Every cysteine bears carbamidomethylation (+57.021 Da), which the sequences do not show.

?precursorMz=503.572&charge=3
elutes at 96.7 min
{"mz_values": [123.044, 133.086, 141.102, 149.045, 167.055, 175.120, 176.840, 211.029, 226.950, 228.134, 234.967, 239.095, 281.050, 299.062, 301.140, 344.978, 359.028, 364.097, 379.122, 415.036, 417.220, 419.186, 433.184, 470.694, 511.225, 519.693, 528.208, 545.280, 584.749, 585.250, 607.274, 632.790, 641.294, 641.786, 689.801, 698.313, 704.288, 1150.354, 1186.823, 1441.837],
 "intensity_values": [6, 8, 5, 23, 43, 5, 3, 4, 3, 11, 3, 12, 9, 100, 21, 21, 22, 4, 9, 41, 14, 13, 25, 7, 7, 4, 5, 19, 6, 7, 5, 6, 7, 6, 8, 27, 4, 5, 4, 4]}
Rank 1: INLLDEEVGAGGQR plus a calcium ion in place of two protons (+37.947 Da), site not determined
Estimated confidence: 90%
Neutral mass: 1507.694 Da
Ion assignments:
* 175.120 = y1
* 228.134 = b2
* 417.220 = y4
* 470.694 = y9++
* 519.693 = y10-NH3++
* 528.208 = y10++
* 545.280 = y6
* 584.749 = y11++
* 585.250 = y11++ M+1
* 641.294 = y12++
* 689.801 = y13-NH3++
* 698.313 = y13++

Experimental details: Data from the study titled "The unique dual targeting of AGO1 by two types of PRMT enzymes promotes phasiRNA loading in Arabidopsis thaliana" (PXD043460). This sample is of Arabidopsis thaliana origin. SDS-PAGE band excised, reduced (DTT), alkylated (iodoacetamide), in-gel trypsin digest; nanoLC C18 (Easy-nLC 1000) coupled to Q Exactive Plus, positive mode, DDA top10 HCD. Experimental condition: extract: in-gel trypsin digest. Digestion: trypsin.